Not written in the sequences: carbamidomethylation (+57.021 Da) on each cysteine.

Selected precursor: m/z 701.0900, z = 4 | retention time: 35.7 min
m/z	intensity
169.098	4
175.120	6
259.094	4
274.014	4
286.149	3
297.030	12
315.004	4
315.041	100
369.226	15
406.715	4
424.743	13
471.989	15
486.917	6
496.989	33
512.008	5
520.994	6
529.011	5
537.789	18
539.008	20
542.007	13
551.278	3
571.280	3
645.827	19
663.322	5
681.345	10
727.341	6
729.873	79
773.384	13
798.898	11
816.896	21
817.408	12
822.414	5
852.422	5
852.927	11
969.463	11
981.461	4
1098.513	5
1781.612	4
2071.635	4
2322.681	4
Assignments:
ion	m/z
y1 +R	175.120
y3 +PP	369.226
y7 2+	424.743
y9 2+ +PE	537.789
y11 2+ +SE	645.827
y12 2+ +A	681.345
y13 2+ +P	729.873
y13 3+	486.917
y14 2+ +S	773.384
y15 2+ +S	816.896
y16 2+ +A	852.422
y18 2+ +EE	981.461
b7	727.341
b9 +IE	969.463
b10 +E	1098.513
b8-H2O	822.414
int. PA	169.098
int. EE	259.094
int. RE	286.149
Top candidate: SSHLTNSIEEASSPASEPEPPREPPR (confidence 0.99)
Molecular formula: C117H185N35O45
Calculated mass: 2800.3264 Da
Bond coverage: 13 of 25
Residues the ladder does not order: S1-S7, S16-E17, P18-E19, P20-E23

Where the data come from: Species: Homo sapiens. Protease: trypsin. The fragmentation method was HCD.